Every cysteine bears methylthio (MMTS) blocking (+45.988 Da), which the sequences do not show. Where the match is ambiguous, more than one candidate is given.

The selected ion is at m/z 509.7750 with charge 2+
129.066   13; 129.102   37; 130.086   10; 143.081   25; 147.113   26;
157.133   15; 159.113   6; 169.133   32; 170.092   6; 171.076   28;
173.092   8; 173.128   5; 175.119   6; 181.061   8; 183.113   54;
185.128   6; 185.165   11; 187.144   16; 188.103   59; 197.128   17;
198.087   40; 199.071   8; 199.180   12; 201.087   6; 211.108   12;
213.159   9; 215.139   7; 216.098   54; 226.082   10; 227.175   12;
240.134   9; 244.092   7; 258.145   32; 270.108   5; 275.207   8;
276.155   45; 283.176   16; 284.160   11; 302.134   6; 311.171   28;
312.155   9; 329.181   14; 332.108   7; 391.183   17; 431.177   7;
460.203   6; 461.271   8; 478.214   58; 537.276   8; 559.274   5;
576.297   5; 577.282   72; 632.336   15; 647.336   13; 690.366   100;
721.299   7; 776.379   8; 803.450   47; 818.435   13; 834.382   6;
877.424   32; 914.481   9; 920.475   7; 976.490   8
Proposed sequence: NTIIVSDEK - 99%
Modifications: none
Precursor error: +1.2 ppm
Bond coverage: 7 of 8
Stretches of unproven order: N1-T2
Fragment annotation:
129.066   13 [?]; 129.102   37 [y1-H2O+]; 130.086   10 [y1-NH3+]; 143.081   25 [?]; 147.113   26 [y1+];
157.133   15 [?]; 159.113   6 [?]; 169.133   32 [?]; 170.092   6 [?]; 171.076   28 [?];
173.092   8 [?]; 173.128   5 [?]; 175.119   6 [?]; 181.061   8 [?]; 183.113   54 [?];
185.128   6 [?]; 185.165   11 [internal IV-CO]; 187.144   16 [internal TI-CO]; 188.103   59 [a2+]; 197.128   17 [internal TI-H2O];
198.087   40 [b2-H2O+]; 199.071   8 [b2-NH3+]; 199.180   12 [internal II-CO]; 201.087   6 [?]; 211.108   12 [?];
213.159   9 [internal IV]; 215.139   7 [internal TI]; 216.098   54 [b2+]; 226.082   10 [?]; 227.175   12 [internal II];
240.134   9 [?]; 244.092   7 [?]; 258.145   32 [y2-H2O+]; 270.108   5 [?]; 275.207   8 [?];
276.155   45 [y2+]; 283.176   16 [?]; 284.160   11 [?]; 302.134   6 [internal VSD]; 311.171   28 [b3-H2O+];
312.155   9 [b3-NH3+]; 329.181   14 [b3+]; 332.108   7 [internal SDE]; 391.183   17 [y3+]; 431.177   7 [internal VSDE];
460.203   6 [y4-H2O+]; 461.271   8 [?]; 478.214   58 [y4+]; 537.276   8 [?]; 559.274   5 [y5-H2O+];
576.297   5 [?]; 577.282   72 [y5+]; 632.336   15 [?]; 647.336   13 [?]; 690.366   100 [y6+];
721.299   7 [?]; 776.379   8 [?]; 803.450   47 [y7+]; 818.435   13 [?]; 834.382   6 [?];
877.424   32 [?]; 914.481   9 [?]; 920.475   7 [?]; 976.490   8 [?]

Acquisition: Organism of origin: Marchantia polymorpha. Digestion was done with trypsin. MS/MS on Orbitrap Exploris 480, fragmentation by HCD.